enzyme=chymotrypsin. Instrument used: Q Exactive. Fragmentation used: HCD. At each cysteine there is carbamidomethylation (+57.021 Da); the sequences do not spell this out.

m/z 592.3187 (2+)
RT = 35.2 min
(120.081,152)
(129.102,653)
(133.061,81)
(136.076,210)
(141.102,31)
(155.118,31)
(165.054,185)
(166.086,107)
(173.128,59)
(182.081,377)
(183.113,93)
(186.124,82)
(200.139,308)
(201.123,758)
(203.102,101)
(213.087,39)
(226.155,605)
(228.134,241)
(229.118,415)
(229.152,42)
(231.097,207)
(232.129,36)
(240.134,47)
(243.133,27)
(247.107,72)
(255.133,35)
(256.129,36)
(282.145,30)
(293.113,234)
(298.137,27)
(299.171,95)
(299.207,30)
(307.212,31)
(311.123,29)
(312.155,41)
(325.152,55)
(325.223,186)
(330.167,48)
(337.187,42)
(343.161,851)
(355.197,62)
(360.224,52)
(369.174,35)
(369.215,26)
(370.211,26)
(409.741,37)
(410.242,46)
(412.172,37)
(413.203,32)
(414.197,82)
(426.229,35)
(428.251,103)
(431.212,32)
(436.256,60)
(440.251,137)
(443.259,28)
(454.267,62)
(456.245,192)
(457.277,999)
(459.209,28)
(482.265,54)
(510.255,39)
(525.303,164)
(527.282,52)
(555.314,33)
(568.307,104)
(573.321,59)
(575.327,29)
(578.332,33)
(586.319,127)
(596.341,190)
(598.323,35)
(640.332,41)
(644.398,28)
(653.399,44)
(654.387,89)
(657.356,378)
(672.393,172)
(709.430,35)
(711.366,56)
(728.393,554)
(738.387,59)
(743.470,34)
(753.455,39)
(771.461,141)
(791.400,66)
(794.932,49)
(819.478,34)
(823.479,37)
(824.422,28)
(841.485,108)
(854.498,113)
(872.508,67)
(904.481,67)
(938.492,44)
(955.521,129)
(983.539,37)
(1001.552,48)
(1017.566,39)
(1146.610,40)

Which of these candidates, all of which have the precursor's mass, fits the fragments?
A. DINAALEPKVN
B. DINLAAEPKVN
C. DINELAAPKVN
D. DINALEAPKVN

Result: B, DINLAAEPKVN. Matched b and y ions stand at 12 for A, 15 for B, 9 for C and 12 for D.

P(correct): 99%
Fragment annotation:
y1+	133.061
y2+	232.129
y3+	360.224
y4+	457.277
y5+	586.319
y6+	657.356
y7+	728.393
y8+	841.485
y9+	955.521
b2+	229.118
b3+	343.161
b4+	456.245
b5+	527.282
b6+	598.323
b8+	824.422
y4-NH3+	440.251
y5-H2O+	568.307
y6-NH3+	640.332
y7-NH3+	711.366
y9-NH3+	938.492
b3-H2O+	325.152
b5-NH3+	510.255
a2+	201.123
a4+	428.251
IN-CO internal	200.139
PK internal	226.155
IN internal	228.134
AEP internal	298.137
NLA internal	299.171
PKV internal	325.223
EPK-H2O internal	337.187
EPK internal	355.197
AAEP internal	369.174
NLAA internal	370.211
EPKV internal	454.267